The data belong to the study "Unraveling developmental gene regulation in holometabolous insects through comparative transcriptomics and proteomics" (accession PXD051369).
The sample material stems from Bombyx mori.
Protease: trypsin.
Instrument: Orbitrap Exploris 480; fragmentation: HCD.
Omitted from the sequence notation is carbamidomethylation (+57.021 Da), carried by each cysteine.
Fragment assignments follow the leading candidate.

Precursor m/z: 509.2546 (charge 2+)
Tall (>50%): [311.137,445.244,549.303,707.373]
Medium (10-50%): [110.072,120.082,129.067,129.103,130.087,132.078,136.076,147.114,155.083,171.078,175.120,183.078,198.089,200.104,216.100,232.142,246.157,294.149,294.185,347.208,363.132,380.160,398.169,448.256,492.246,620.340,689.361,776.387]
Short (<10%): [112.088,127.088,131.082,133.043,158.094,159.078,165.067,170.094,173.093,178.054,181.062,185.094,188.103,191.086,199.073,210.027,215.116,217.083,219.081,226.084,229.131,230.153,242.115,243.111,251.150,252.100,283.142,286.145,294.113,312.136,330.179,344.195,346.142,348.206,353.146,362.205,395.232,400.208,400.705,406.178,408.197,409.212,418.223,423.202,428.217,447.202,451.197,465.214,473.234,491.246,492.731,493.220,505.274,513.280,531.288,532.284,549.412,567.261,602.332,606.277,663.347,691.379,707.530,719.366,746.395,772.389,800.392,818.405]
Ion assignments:
112.088	imm R-NH3
131.082	int SA-CO
155.083	a(2)
158.094	y(1)-NH3
159.078	int SA
165.067	b(2)-H2O
173.093	int AT
175.120	y(1)
183.078	b(2)
188.103	int QS-CO
198.089	int QS-H2O
200.104	int AQ
216.100	int QS
229.131	y(2)-NH3
246.157	y(2)
283.142	a(3)
294.113	b(3)-NH3
311.137	b(3)
330.179	y(3)-NH3
347.208	y(3)
380.160	b(4)-H2O
398.169	b(4)
409.212	y(8)-H2O++
418.223	y(8)++
448.256	y(4)
451.197	b(5)-H2O
531.288	y(5)-H2O
532.284	y(5)-NH3
549.303	y(5)
602.332	y(6)-H2O
620.340	y(6)
689.361	y(7)-H2O
707.373	y(7)
818.405	y(8)-NH3
First choice: [Gln->pyro-Glu]-QAQSATTTAR [99%]
Elemental formula: C40H68N14O17; Mass error: +5.9 ppm; Bond coverage: 8 of 9; Protein match: Endoplasmic reticulum transmembrane protein (101735495, A0A8R2ANS9); Residues: 137-146; Neutral mass: 1016.495 Da; Residues the ladder does not order: Q1-A2